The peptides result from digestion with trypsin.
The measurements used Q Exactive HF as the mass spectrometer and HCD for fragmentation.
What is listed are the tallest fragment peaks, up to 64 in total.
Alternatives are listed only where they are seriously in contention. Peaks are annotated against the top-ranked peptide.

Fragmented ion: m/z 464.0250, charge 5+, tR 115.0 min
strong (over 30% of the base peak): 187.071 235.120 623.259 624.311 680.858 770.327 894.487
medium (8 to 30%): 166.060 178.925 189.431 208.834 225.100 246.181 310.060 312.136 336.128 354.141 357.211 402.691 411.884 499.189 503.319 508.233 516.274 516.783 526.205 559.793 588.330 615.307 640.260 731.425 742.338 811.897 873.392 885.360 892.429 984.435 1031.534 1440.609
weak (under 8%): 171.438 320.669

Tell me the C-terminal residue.
Lysine, written K.

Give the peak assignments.
187.071 (b2), 246.181 (y2), 336.128 (ESH-18 internal), 354.141 (ESH internal), 357.211 (y3-18), 503.319 (y4), 508.233 (PHLC[Carbamidomethyl] internal), 516.274 (y8^2), 526.205 (HLC[Carbamidomethyl]D internal), 559.793 (y9^2), 615.307 (y10-18^2), 623.259 (PHLC[Carbamidomethyl]D internal), 624.311 (y10^2), 680.858 (y11^2), 731.425 (y6), 770.327 (PHLC[Carbamidomethyl]DF internal), 811.897 (y13^2), 894.487 (y7), 1031.534 (y8)

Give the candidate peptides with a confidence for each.
- ADPHLC[Carbamidomethyl]DFLESHYLDKEVK - 99%

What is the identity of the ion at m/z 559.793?
The peak at m/z 559.793 is assigned to y9^2, which represents the last 9 residues (SHYLDKEVK), charge 2+.

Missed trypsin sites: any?
Count: 1. Location: after K16.

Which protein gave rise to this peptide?
Ferritin (Q3UL79, Mus musculus), residues 122 to 140 (not unique: other genes encoding it, 3).